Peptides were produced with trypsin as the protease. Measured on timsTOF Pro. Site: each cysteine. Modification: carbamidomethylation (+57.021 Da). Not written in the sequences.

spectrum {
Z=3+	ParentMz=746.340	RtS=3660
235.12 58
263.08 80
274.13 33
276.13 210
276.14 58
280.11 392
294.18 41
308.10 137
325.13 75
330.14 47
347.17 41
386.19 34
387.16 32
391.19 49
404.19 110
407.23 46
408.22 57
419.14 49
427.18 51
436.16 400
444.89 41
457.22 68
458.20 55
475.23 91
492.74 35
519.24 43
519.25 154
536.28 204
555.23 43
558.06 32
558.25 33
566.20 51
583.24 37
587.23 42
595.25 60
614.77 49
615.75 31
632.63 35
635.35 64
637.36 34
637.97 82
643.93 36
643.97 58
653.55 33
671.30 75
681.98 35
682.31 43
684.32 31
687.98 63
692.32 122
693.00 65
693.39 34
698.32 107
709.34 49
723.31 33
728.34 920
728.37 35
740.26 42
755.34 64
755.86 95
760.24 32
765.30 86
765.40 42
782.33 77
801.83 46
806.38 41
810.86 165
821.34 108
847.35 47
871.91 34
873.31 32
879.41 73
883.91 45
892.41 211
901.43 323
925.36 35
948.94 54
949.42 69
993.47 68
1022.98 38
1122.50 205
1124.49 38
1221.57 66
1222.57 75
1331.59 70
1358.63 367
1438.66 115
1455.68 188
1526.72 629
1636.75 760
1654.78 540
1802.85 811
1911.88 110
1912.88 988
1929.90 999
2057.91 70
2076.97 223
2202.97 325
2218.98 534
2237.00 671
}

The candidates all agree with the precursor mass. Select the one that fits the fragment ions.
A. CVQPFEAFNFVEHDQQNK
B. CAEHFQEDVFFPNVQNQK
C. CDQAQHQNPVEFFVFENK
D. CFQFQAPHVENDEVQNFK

CFQFQAPHVENDEVQNFK, choice D. b and y ion matches: 1 for A, 1 for B, 1 for C and 22 for D.

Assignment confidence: very strong
Annotated peaks: [(294.18, "y_2"), (408.22, "y_3"), (536.28, "y_4"), (635.35, "y_5"), (879.41, "y_7"), (993.47, "y_8"), (1122.50, "y_9"), (1221.57, "y_10"), (1358.63, "y_11"), (1455.68, "y_12"), (728.34, "y_12²⁺"), (1526.72, "y_13"), (1654.78, "y_14"), (901.43, "y_15²⁺"), (1929.90, "y_16"), (643.97, "y_16³⁺"), (2076.97, "y_17"), (308.10, "b_2"), (436.16, "b_3"), (583.24, "b_4"), (782.33, "b_6"), (558.25, "b_9²⁺"), (801.83, "b_13²⁺"), (391.19, "y_3-NH3"), (519.25, "y_4-NH3"), (1438.66, "y_12-NH3"), (755.34, "y_13-NH3²⁺"), (1636.75, "y_14-H2O"), (892.41, "y_15-H2O²⁺"), (1911.88, "y_16-H2O"), (1912.88, "y_16-NH3"), (419.14, "b_3-NH3"), (566.20, "b_4-NH3"), (765.30, "b_6-NH3"), (280.11, "a_2"), (555.23, "a_4"), (2237.00, "precursor"), (235.12, "PH internal"), (276.13, "FQ internal"), (347.17, "FQA internal"), (404.19, "QFQ internal"), (475.23, "QFQA internal"), (1222.57, "y_10 M+1")]